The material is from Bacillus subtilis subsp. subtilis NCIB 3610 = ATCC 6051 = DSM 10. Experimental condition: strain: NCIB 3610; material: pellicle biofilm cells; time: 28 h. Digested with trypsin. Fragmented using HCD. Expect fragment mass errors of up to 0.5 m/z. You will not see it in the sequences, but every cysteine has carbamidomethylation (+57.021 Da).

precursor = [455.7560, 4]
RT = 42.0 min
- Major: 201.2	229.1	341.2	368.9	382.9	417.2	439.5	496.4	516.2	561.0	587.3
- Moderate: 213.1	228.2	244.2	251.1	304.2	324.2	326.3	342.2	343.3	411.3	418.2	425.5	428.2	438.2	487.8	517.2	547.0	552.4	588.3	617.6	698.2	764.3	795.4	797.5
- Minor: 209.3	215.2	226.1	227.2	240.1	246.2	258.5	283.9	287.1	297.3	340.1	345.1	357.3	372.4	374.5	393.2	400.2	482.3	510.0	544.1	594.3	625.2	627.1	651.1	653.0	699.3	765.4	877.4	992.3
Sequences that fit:
1) KAEQHGIINELAVLER, 99%
Modified residues: none
Calculated mass: 1818.9952 Da
Share of listed intensity explained: 52%
Backbone bonds with an ion: 11 of 15
Species: Bacillus subtilis
Order taken from the database: K1-Q4, E15-R16
Explained peaks: 209.3 (y3 2+), 229.1 (b4 2+), 304.2 (y2), 326.3 (b6 2+), 382.9 (b7 2+), 400.2 (y3-NH3), 417.2 (y3), 418.2 (y3 iso1), 439.5 (b8 2+), 496.4 (b9 2+), 516.2 (y4), 517.2 (y4 iso1), 561.0 (b10 2+), 587.3 (y5), 588.3 (y5 iso1), 594.3 (b5), 617.6 (b11 2+), 651.1 (b6), 653.0 (b12 2+), 764.3 (b7), 877.4 (b8)